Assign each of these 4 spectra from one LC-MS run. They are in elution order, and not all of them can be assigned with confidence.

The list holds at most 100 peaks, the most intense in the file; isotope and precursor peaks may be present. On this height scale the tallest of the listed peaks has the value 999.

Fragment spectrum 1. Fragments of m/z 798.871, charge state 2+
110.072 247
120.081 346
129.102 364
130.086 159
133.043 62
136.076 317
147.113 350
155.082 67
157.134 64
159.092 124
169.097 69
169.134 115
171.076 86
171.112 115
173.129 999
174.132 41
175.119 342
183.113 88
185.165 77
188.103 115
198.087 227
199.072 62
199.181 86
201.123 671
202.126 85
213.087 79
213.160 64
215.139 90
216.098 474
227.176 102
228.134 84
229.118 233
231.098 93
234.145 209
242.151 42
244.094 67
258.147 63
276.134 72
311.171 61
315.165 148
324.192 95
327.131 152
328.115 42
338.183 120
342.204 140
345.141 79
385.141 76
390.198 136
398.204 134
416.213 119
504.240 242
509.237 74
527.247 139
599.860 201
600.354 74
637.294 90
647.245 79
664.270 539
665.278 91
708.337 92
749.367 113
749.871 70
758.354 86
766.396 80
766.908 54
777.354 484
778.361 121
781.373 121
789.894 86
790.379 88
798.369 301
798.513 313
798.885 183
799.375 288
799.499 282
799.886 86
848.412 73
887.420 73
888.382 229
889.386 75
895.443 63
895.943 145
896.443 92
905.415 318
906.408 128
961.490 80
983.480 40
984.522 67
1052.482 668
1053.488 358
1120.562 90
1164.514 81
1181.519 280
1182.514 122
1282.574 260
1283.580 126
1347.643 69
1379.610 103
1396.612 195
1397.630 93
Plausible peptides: {"SLNTEFQLC[Carbamidomethyl]NNEK": 0.99}
Peak assignments: 120.08 is imm F, 129.10 is y1-H2O, 130.09 is y1-NH3, 133.04 is imm C(cam), 147.11 is y1, 173.13 is a2, 174.13 is a2+i, 183.11 is b2-H2O, 188.10 is NT-CO internal, 198.09 is NT-H2O internal, 201.12 is b2, 202.13 is b2+i, 213.09 is TE-H2O internal, 216.10 is NT internal, 228.13 is LN internal, 231.10 is TE internal, 242.15 is QL internal, 244.09 is NE internal, 258.15 is y2-H2O, 276.13 is FQ internal, 315.17 is b3, 327.13 is NTE-H2O internal, 345.14 is NTE internal, 390.20 is y3, 398.20 is b4-H2O, 416.21 is b4, 504.24 is y4, 527.25 is b5-H2O, 647.25 is y5-NH3, 664.27 is y5, 665.28 is y5+i, 777.35 is y6, 778.36 is y6+i, 888.38 is y7-NH3, 889.39 is y7-NH3+i, 905.42 is y7, 1052.48 is y8, 1053.49 is y8+i, 1181.52 is y9, 1182.51 is y9+i, 1282.57 is y10, 1283.58 is y10+i, 1396.61 is y11

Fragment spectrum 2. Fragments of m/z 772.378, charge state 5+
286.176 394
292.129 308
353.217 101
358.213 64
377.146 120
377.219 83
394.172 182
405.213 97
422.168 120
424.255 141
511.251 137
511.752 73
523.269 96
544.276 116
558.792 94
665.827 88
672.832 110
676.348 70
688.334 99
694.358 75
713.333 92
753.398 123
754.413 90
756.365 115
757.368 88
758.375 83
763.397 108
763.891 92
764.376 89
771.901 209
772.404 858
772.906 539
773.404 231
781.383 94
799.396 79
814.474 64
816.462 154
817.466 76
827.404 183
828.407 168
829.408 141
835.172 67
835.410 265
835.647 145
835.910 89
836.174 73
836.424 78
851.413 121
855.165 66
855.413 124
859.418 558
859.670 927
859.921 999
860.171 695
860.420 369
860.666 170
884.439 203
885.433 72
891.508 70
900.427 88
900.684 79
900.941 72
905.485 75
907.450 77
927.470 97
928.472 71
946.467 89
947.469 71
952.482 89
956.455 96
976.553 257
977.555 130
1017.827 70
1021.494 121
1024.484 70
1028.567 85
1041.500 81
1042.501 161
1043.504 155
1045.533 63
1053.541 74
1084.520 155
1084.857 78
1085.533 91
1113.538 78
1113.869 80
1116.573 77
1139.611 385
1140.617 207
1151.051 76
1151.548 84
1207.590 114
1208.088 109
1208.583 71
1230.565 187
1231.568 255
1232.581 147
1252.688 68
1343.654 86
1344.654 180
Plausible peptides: {"SGNYPSSLSNETDRLVHWC[Carbamidomethyl]HGAPGVIHMLMQAYK via the M+2 peak": 0.80, "SGNYPSSLSN[Deamidated]ETDRLVHWC[Carbamidomethyl]HGAPGVIHMLMQAYK via the M+1 peak": 0.10}
The extra dalton could be deamidation or an isotope peak.
Peak assignments (top candidate): 394.17 is a4, 422.17 is b4, 511.25 is y8(2+), 511.75 is y8(2+)+i, 694.36 is y12(2+), 753.40 is y6, 884.44 is y7, 907.45 is y23(3+), 1021.49 is y8

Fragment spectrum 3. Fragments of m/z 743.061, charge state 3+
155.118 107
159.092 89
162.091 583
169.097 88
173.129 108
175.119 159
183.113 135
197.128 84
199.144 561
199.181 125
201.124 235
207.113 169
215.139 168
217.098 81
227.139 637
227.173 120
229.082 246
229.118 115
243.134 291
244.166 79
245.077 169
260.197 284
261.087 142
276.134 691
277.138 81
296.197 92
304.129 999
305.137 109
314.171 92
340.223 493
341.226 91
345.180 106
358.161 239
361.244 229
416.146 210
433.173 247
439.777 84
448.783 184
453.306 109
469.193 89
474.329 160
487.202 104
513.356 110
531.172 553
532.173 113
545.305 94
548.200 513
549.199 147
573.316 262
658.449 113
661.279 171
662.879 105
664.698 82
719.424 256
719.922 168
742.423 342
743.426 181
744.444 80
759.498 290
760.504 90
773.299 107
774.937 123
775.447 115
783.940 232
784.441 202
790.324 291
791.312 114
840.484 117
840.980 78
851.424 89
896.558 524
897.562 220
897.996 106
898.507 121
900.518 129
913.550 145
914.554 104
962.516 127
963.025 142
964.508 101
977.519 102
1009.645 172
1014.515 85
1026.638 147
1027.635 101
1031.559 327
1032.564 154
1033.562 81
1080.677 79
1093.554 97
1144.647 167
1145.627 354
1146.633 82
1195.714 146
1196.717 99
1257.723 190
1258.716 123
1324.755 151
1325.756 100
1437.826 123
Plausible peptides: {"[Delta:H(2)C(2)]-YNEDLELEDAIHTAILTLK": 0.80}
Peak assignments: 162.09 is a1, 197.13 is LT-H2O internal, 199.18 is IL-CO internal, 201.12 is DL-CO internal, 215.14 is LT internal, 227.17 is IL internal, 229.12 is DL internal, 243.13 is LE internal, 245.08 is ED internal, 260.20 is y2, 276.13 is a2, 277.14 is a2+i, 304.13 is b2, 358.16 is EDL internal, 361.24 is y3, 416.15 is b3-NH3, 433.17 is b3, 439.78 is y8-H2O(2+), 448.78 is y8(2+), 474.33 is y4, 487.20 is EDLE internal, 531.17 is b4-NH3, 532.17 is b4-NH3+i, 548.20 is b4, 549.20 is b4+i, 658.45 is y6, 661.28 is b5, 662.88 is y12(2+), 719.42 is y13(2+), 719.92 is y13(2+)+i, 759.50 is y7, 760.50 is y7+i, 773.30 is b6-NH3, 774.94 is y14-H2O(2+), 783.94 is y14(2+), 784.44 is y14(2+)+i, 790.32 is b6, 840.48 is y15(2+), 840.98 is y15(2+)+i, 896.56 is y8, 897.56 is y8+i, 898.00 is y16(2+), 962.52 is y17(2+), 963.03 is y17(2+)+i, 1009.65 is y9, 1080.68 is y10, 1195.71 is y11, 1196.72 is y11+i, 1324.76 is y12, 1325.76 is y12+i, 1437.83 is y13

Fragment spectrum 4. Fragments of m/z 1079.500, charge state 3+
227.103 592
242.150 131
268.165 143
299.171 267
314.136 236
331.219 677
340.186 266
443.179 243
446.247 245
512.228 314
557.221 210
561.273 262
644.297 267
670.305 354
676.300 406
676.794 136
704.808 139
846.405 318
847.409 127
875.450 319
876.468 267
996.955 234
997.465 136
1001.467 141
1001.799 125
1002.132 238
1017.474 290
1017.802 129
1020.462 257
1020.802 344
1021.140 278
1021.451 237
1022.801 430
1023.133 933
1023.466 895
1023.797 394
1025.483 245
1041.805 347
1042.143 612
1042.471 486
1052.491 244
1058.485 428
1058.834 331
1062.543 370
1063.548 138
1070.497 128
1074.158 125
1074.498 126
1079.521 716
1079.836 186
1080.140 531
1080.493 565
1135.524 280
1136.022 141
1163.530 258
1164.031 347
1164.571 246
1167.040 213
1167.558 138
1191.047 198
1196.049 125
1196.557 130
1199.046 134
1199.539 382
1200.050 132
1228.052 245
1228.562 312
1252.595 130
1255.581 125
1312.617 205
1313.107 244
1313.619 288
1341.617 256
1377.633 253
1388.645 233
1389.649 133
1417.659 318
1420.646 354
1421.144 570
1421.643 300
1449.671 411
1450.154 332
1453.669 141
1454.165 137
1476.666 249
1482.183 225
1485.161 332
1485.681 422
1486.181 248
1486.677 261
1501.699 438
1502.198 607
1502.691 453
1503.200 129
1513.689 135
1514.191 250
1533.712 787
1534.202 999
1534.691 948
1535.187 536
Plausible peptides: {"[Carbamidomethyl]-LPESENLQEFWDNLIGGVDM[Oxidation]VTDDDRR": 0.40}
Peak assignments: 268.17 is b2, 314.14 is PES internal, 331.22 is y2, 443.18 is PESE internal, 446.25 is y3, 512.23 is y8(2+), 557.22 is PESEN internal, 561.27 is y4, 670.31 is PESENL internal, 676.30 is y5, 846.41 is y15(2+), 996.96 is y17(2+), 997.47 is y17(2+)+i, 1022.80 is y26(3+), 1023.13 is y26(3+)+i, 1023.47 is y26(3+)+2i, 1023.80 is y26(3+)+3i, 1070.50 is y18(2+), 1167.04 is y20-CH4SO(2+), 1199.05 is y20(2+), 1255.58 is y21(2+), 1312.62 is y22(2+), 1388.65 is y24-CH4SO(2+), 1420.65 is y24(2+), 1421.14 is y24(2+)+i, 1421.64 is y24(2+)+2i, 1476.67 is y25-NH3(2+), 1485.16 is y25(2+), 1501.70 is y26-CH4SO(2+), 1502.20 is y26-CH4SO(2+)+i, 1502.69 is y26-CH4SO(2+)+2i, 1503.20 is y26-CH4SO(2+)+3i, 1533.71 is y26(2+), 1534.20 is y26(2+)+i, 1534.69 is y26(2+)+2i, 1535.19 is y26(2+)+3i

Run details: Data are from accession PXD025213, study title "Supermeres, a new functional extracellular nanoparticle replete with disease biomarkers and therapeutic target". The sample was prepared from Homo sapiens. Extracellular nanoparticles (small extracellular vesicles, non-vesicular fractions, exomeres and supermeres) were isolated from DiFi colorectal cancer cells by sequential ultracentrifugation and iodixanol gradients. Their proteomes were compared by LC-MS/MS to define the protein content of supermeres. Cleavage enzyme: trypsin. The instrument was Q Exactive Plus, and the fragmentation method was HCD.